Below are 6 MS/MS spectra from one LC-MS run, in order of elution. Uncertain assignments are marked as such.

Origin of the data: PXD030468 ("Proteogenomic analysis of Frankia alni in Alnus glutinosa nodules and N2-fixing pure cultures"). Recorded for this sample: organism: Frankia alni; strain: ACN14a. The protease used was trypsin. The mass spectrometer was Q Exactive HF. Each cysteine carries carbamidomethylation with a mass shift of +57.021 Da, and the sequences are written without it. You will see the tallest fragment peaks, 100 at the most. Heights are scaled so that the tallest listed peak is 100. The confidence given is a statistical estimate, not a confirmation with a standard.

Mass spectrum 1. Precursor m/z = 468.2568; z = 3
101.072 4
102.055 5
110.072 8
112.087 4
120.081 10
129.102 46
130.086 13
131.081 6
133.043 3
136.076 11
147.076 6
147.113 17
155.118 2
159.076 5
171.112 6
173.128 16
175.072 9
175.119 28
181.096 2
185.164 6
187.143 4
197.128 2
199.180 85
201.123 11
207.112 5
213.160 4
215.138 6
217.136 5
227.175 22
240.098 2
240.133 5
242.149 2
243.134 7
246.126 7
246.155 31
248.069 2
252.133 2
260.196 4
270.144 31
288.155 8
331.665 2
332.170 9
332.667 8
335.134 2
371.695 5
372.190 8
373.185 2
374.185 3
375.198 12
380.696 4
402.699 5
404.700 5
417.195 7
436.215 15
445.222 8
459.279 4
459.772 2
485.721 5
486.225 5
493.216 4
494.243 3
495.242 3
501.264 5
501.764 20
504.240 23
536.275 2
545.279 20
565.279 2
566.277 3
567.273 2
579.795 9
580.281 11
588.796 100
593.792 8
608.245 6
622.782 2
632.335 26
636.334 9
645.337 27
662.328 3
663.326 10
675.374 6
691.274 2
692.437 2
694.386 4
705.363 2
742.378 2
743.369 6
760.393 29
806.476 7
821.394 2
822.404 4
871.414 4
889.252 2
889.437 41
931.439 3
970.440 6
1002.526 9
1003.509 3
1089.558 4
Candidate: IISSIEQKEE(+14.02)GR
Posterior probability: 0.75
Close rivals: IISSIEQKEEGR(+14.02) 0.05
Too few site-determining ions to place the modification firmly.
Fragment annotation (top candidate):
175.119	y1
375.198	y3
504.240	y4
632.335	y5
760.393	y6
380.696	y6++
889.437	y7
445.222	y7++
1002.526	y8
501.764	y8++
1089.558	y9
545.279	y9++
588.796	y10++
645.337	y11++
227.175	b2
486.225	y4-H2O
742.378	y6-H2O
743.369	y6-NH3
371.695	y6-H2O++
372.190	y6-NH3++
436.215	y7-H2O++
536.275	y9-H2O++
579.795	y10-H2O++
580.281	y10-NH3++
636.334	y11-H2O++
199.180	a2
147.076	SS-CO internal
173.128	IS-CO internal
175.072	SS internal
201.123	IS internal
215.138	IE-CO internal
243.134	IE internal
270.144	ISS-H2O internal
288.155	ISS internal
417.195	SSIE internal
101.072	immonium Q
102.055	immonium E
112.087	immonium R-NH3

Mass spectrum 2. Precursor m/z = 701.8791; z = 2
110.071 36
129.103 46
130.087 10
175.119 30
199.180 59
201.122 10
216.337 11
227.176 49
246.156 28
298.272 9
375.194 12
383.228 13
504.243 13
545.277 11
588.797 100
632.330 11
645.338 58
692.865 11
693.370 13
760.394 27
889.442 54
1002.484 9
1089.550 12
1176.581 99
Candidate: IISSIEQKEE(+14.02)GR
Posterior probability: 0.55
Close rivals: IISSIEQKE(+14.02)EGR 0.10
Too few site-determining ions to place the modification firmly.
Fragment annotation (top candidate):
175.119	y1
375.194	y3
504.243	y4
632.330	y5
760.394	y6
889.442	y7
1089.550	y9
545.277	y9++
1176.581	y10
588.797	y10++
645.338	y11++
227.176	b2
383.228	b4-H2O
199.180	a2
692.865	precursor-H2O++
693.370	precursor-NH3++
201.122	IS internal

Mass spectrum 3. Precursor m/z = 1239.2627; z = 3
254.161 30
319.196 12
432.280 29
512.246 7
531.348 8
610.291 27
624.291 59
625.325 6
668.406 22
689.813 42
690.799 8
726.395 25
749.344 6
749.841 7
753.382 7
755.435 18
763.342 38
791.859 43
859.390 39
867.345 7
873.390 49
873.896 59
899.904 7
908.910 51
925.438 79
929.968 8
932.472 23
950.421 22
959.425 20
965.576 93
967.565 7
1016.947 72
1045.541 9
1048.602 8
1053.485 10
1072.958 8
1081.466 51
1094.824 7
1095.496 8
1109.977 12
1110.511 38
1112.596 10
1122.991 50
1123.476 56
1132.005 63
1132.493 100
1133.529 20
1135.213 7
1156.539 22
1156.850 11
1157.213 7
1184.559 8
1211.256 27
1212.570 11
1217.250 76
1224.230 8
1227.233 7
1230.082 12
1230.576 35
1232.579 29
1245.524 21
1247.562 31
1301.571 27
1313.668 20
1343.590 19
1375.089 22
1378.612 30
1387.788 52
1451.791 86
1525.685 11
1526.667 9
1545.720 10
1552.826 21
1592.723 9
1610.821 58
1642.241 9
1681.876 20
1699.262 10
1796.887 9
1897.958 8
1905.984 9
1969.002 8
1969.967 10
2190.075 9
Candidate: RPEEIGAGDQGHMFGYATDETPELM(+15.99)PLSHVLATK as its M+2 isotope
Posterior probability: 0.99
Close rivals: none close
Mods: oxidation on M25
Bond coverage: 24 of 33
Residues whose order the peaks leave open: R1-P2, G6-A7, G8-D9, P22-L24, P26-L27, A32-K34
Fragment annotation:
319.196	y3
432.280	y4
531.348	y5
668.406	y6
755.435	y7
965.576	y9
1112.596	y10
1451.791	y13
726.395	y13++
1552.826	y14
1681.876	y15
1796.887	y16
1897.958	y17
1969.002	y18
254.161	b2
512.246	b4
625.325	b5
753.382	b7
925.438	b9
1053.485	b10
1110.511	b11
1247.562	b12
624.291	b12++
1378.612	b13
689.813	b13++
1525.685	b14
763.342	b14++
791.859	b15++
873.390	b16++
908.910	b17++
959.425	b18++
1016.947	b19++
1081.466	b20++
1132.005	b21++
1301.571	b24++
1375.089	b25++
1387.788	y13-CH4SO
899.904	b17-H2O++
950.421	b18-H2O++
1072.958	b20-NH3++
1122.991	b21-H2O++
1123.476	b21-NH3++
1217.250	precursor-CH4SO+++
1232.579	precursor-H2O+++
873.896	b16++ 13C

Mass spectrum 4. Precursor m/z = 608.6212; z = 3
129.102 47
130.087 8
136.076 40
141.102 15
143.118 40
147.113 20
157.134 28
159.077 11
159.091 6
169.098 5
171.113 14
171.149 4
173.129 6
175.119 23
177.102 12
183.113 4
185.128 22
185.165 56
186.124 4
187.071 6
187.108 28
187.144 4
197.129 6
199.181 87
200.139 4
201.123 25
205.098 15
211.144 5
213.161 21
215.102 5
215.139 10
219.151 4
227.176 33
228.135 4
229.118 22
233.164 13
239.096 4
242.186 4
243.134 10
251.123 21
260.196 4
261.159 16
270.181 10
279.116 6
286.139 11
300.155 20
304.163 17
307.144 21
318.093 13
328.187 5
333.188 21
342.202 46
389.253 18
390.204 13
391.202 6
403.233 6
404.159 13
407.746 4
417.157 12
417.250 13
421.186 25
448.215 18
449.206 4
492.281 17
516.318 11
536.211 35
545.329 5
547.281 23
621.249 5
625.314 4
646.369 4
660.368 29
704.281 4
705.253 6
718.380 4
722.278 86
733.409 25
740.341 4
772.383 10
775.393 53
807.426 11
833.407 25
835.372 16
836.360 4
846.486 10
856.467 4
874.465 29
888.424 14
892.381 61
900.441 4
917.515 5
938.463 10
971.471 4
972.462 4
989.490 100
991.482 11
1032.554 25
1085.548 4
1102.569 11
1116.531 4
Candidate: unassigned

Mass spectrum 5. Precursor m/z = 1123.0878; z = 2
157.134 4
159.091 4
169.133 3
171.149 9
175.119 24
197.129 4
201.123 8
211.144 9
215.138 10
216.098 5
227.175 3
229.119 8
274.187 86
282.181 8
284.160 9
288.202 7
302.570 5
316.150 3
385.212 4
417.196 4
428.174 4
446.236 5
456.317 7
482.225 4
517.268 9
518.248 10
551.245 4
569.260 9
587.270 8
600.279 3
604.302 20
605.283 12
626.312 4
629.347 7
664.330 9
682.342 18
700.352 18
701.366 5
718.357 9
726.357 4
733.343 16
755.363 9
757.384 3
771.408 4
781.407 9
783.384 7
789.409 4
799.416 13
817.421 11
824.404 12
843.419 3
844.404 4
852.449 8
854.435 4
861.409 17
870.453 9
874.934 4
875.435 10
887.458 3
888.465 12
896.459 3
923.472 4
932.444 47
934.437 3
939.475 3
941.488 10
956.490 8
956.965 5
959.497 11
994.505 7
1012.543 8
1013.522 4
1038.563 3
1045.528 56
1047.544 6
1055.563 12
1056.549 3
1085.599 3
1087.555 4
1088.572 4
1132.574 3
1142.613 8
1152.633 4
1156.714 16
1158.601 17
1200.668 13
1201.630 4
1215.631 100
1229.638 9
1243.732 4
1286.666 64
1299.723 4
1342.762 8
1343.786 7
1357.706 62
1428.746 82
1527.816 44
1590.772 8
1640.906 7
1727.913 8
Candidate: STLTDSLVAAAGIIAQ(+0.98)DVAGDVR as its M+1 isotope
Posterior probability: 0.80
Close rivals: STLTDSLVAAAGIIAQDVAGDVR as its M+2 isotope 0.10
Deamidation and a 13C precursor both add about 1 Da.
Fragment annotation (top candidate):
175.119	y1
274.187	y2
446.236	y4
517.268	y5
518.248	b5
605.283	b6
718.357	b7
817.421	b8
888.465	b9
959.497	b10
1087.555	b12
1200.668	b13
1727.913	b18
284.160	b3-H2O
385.212	b4-H2O
587.270	b6-H2O
700.352	b7-H2O
799.416	b8-H2O
870.453	b9-H2O
941.488	b10-H2O
1012.543	b11-H2O
316.150	DSL internal
417.196	LTDS internal

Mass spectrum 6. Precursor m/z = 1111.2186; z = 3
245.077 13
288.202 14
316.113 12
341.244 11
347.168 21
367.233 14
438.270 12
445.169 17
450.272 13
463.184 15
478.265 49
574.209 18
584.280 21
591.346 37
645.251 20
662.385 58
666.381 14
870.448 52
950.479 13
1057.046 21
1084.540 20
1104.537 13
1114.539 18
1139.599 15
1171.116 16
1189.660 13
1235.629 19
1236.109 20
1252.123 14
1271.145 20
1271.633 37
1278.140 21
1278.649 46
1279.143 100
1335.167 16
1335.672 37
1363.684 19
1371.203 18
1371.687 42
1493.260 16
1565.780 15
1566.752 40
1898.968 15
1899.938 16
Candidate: QAFDEAISELDTLGEESYKDSTLIM(+15.99)QLLR
Posterior probability: 0.80
Close rivals: none close
Fragment annotation:
288.202	y2
1898.968	y16
1057.046	y18++
1114.539	y19++
1171.116	y20++
1235.629	y21++
1279.143	y22++
1335.672	y23++
1371.203	y24++
1493.260	y26++
1566.752	y27++
347.168	b3
1104.537	b10
445.169	b4-NH3
574.209	b5-NH3
645.251	b6-NH3
316.113	DEA internal
463.184	AFDE internal